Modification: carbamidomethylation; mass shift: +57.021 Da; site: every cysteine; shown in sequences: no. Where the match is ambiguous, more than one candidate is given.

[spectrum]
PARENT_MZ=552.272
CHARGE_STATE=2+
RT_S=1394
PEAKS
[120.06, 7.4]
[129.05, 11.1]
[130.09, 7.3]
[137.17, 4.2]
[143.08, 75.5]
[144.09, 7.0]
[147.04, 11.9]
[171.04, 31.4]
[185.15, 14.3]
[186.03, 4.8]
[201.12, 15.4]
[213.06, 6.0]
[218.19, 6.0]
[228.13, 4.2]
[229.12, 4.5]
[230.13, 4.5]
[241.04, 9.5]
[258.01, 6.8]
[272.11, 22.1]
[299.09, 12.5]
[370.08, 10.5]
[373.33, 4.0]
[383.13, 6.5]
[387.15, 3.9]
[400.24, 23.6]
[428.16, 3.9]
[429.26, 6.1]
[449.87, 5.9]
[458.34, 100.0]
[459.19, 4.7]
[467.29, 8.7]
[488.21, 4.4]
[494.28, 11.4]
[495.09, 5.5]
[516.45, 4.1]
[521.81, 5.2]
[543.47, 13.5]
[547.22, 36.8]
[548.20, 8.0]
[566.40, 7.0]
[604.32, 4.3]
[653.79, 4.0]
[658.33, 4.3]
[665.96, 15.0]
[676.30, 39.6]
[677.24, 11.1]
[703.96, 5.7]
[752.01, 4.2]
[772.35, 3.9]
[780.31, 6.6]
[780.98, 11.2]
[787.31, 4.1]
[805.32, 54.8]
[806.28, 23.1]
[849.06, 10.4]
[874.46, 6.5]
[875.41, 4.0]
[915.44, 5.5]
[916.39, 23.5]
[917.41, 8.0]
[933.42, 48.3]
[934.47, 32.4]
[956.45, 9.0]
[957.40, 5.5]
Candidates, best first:
1) AVQEEFQSR[Label:13C(6)15N(4)] - very high, 99%
Molecular formula: C40[13C]6H72N10[15N]4O17
Calculated mass: 1102.5283 Da
Matched intensity: 70%
Backbone bonds with an ion: 7 of 8
Protein match: Eukaryotic translation initiation factor 5B (FUN12, P39730)
Marked peaks: imm F = 120.06, a2 = 143.08, b2 = 171.04, y1 = 185.15, y2 = 272.11, b3 = 299.09, y3-NH3 = 383.13, y3 = 400.24, b4 = 428.16, y7-H2O 2+ = 458.34, y7 2+ = 467.29, prec-H2O 2+ = 543.47, y4 = 547.22, y4 iso1 = 548.20, y5-H2O = 658.33, y5 = 676.30, y5 iso1 = 677.24, y6-H2O = 787.31, y6 = 805.32, y6 iso1 = 806.28, y7-H2O = 915.44, y7-NH3 = 916.39, y7-NH3 iso1 = 917.41, y7 = 933.42, y7 iso1 = 934.47

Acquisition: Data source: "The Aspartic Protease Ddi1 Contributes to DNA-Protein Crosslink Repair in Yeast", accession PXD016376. In terms of species, the sample is from Saccharomyces cerevisiae. The study asks whether the conserved aspartic protease Ddi1 helps repair DNA-protein crosslinks in budding yeast. Chromatin from yeast lacking WSS1 and DDI1, complemented with either wild-type DDI1 or the protease-dead ddi1-D220A and treated with hydroxyurea, was compared by SILAC proteomics. Conditions of this sample: material: chromatin fraction. Protein cleavage by trypsin. Instrument: Orbitrap Fusion (fragmentation by HCD). Expect fragment mass errors of up to 0.5 m/z.